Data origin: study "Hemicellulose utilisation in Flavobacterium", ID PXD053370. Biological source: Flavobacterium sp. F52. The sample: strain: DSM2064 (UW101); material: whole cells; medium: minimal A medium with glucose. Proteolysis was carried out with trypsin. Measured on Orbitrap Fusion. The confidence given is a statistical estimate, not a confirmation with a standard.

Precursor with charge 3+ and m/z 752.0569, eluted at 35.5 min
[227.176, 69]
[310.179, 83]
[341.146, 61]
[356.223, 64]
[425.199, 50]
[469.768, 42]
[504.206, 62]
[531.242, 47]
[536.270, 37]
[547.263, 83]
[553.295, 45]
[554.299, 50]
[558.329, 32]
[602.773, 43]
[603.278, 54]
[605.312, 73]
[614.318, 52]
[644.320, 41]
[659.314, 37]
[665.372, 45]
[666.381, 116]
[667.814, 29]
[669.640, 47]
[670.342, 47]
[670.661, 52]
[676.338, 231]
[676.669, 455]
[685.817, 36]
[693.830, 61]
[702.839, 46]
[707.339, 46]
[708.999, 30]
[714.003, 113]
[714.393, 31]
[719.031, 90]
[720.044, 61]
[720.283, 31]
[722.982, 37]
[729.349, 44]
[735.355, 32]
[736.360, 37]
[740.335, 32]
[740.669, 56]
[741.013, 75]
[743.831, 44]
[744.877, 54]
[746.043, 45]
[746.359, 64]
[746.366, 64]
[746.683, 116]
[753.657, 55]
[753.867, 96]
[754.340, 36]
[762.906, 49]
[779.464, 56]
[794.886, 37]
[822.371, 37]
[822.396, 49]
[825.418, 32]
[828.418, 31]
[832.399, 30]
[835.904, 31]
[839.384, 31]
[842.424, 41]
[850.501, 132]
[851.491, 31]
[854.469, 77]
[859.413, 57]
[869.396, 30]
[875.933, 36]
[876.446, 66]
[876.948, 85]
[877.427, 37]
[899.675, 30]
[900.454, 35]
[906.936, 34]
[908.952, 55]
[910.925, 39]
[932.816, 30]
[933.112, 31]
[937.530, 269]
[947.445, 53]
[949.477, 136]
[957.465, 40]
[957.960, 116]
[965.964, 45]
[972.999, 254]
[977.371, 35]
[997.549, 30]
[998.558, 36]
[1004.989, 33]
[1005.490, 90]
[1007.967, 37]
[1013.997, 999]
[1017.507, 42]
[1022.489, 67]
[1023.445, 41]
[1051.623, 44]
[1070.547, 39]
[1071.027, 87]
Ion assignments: y(2) +YK at 310.179, y(3) +D at 425.199, y(4) +K at 553.295, y(5) +I at 666.381, y(6) +L at 779.464, y(7) +A at 850.501, y(8) +S at 937.530, y(17)++ at 1013.997, y(17)+++ at 676.338, y(18)+++ +K at 719.031, b(8) at 947.445, b(10)++ +EQ at 602.773, b(11)++ +L at 659.314, b(12)++ +S at 702.839, b(14)++ +AL at 794.886, b(17)++ +IKD at 972.999, y(4)-NH3 at 536.270, y(17)-H2O++ at 1004.989, y(17)-NH3++ at 1005.490, b(12)-H2O++ at 693.830, b(13)-H2O++ at 729.349, b(15)-H2O++ at 842.424, precursor-H2O+++ at 746.043, internal PNE at 341.146, internal PNEY at 504.206, internal PNEYTD at 720.283, b(10)++ isotope at 603.278, y(17)+++ isotope at 676.669
Leading candidate: VKPNEYTDEQLSALIKDYK
Match confidence: 99%
Chemical formula: C101H160N24O34
Precursor error: -1.8 ppm
Share of listed intensity explained: 49%
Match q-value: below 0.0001
Measured neutral mass: 2253.149 Da